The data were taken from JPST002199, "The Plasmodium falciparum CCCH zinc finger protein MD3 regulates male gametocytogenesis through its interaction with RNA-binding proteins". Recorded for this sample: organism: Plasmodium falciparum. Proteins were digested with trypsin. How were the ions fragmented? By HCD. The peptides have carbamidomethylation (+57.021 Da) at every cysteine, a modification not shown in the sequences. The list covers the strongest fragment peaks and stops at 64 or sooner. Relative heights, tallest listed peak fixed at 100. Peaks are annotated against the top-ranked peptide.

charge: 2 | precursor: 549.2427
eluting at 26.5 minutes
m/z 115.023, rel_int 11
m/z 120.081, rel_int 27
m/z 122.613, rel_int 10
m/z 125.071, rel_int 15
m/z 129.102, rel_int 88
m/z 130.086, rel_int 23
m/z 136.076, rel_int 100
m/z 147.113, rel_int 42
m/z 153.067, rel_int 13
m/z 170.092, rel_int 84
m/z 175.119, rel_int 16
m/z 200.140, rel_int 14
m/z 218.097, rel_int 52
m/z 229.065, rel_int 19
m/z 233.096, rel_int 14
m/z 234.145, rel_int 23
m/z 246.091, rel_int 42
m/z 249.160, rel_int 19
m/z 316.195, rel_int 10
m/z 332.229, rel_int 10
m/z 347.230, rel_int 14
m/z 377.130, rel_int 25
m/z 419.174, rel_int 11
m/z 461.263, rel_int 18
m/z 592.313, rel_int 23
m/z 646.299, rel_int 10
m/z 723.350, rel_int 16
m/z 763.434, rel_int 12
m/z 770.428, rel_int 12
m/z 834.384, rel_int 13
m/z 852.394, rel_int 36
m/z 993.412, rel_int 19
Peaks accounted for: 147.113 = y1+; 234.145 = y2+; 347.230 = y3+; 592.313 = y5+; 723.350 = y6+; 852.394 = y7+; 246.091 = b2+; 129.102 = y1-H2O+; 130.086 = y1-NH3+; 834.384 = y7-H2O+; 229.065 = b2-NH3+; 218.097 = a2+; 377.130 = int(MMN)
Rank 1: NMEMMNISK (very strong, 99%)
Monoisotopic mass: 1096.4715 Da
Backbone bonds with an ion: 6 of 8
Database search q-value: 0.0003
Residues whose order the peaks leave open: N1-M2, M5-N6